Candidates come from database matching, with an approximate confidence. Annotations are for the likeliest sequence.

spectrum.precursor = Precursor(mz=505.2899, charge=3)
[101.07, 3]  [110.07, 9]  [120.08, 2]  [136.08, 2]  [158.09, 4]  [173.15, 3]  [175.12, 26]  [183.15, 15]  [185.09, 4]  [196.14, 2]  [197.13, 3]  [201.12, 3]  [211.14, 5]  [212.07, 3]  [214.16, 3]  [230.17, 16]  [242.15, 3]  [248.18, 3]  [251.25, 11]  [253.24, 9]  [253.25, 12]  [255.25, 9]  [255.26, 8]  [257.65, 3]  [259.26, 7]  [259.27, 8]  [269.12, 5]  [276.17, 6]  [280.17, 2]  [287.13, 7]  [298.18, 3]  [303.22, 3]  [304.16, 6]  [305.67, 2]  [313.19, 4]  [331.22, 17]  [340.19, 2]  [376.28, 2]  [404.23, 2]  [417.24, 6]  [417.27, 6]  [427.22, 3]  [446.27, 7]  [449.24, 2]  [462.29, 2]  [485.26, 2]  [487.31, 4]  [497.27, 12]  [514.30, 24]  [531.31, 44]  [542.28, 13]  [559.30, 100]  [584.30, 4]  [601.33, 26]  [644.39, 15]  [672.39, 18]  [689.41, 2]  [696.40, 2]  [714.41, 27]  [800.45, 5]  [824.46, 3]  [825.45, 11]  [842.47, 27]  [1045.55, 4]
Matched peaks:
175.12  y1
304.16  y2
417.24  y3
514.30  y4
257.65  y4^2
601.33  y5
714.41  y6
842.47  y7
331.22  b1
559.30  b3
672.39  b4
800.45  b5
158.09  y1-NH3
287.13  y2-NH3
497.27  y4-NH3
584.30  y5-NH3
696.40  y6-H2O
824.46  y7-H2O
825.45  y7-NH3
542.28  b3-NH3
303.22  a1
417.27  a2
531.31  a3
644.39  a4
183.15  int(PI-CO)
185.09  int(SP)
201.12  int(LS)
211.14  int(PI)
214.16  int(IQ-CO)
242.15  int(IQ)
280.17  int(LSP-H2O)
298.18  int(LSP)
340.19  int(PIE)
427.22  int(SPIE)
230.17  intact tag
Top hit: (tmt)-TNNIQLSPIER [99%]
PTMs: a TMT 6/10/11-plex tag on the N-terminus; Calculated monoisotopic mass: 1512.8463 Da; Precursor error: +1.0 ppm; Explained intensity: 77%; Protein: Ig-like domain-containing protein (MGAL_10B077175, A0A8B6EIJ7); Position in protein: 103-113; Protein's organism: Mytilus galloprovincialis; Neutral mass: 1512.848 Da; Stretches of unproven order: none

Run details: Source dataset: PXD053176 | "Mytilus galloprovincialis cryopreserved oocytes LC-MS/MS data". Source organism: Mytilus galloprovincialis. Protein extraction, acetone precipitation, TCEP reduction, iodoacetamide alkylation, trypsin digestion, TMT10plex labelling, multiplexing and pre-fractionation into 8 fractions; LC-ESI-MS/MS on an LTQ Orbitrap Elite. Conditions of this sample: material: oocytes; multiplexed conditions: seawater control, DMSO 1.5 M, ethylene glycol 1.5 M, each cryoprotectant with flash freezing or monitored slow freezing; fraction: 4. The enzyme used for digestion was trypsin. Data were collected on LTQ Orbitrap Elite.